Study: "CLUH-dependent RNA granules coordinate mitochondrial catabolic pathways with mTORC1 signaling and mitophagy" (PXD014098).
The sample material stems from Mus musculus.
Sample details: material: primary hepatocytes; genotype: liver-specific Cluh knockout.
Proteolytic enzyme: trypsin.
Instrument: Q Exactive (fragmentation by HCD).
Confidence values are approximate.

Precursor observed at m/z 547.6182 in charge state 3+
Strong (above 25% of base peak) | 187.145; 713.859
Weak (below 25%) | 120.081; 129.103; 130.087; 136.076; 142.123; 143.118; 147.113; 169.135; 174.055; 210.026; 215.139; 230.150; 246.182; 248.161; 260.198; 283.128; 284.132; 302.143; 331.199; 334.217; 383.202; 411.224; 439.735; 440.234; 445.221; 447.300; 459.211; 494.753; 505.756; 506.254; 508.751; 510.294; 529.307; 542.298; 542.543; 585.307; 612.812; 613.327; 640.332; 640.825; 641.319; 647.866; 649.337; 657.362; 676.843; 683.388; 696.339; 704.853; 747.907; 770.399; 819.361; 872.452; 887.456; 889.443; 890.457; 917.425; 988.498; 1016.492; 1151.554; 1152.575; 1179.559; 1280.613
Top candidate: TIEQGRNANFVYTK (confidence 0.99)
PTMs: none; Calculated monoisotopic mass: 1639.8318 Da; Error: +0.6 ppm; Matched intensity: 71%; Protein's organism: Mus musculus; Neutral mass: 1639.833 Da; Order not shown by the fragments: G5-N9
Peak labels: a2 = 187.15 | y12^2 = 713.86 | y1 = 147.11 | y1-H2O = 129.10 | y11^2 = 649.34 | b2 = 215.14 | y2 = 248.16 | y3 = 411.22 | y1-NH3 = 130.09 | y12-H2O^2 = 704.85 | Y immonium = 136.08 | F immonium = 120.08 | y10^2 = 585.31 | y13^2 = 770.40 | y2-H2O = 230.15 | y4 = 510.29 | y11-NH3^2 = 640.83 | y10-NH3 = 1152.58 | y5 = 657.36 | y5-NH3 = 640.33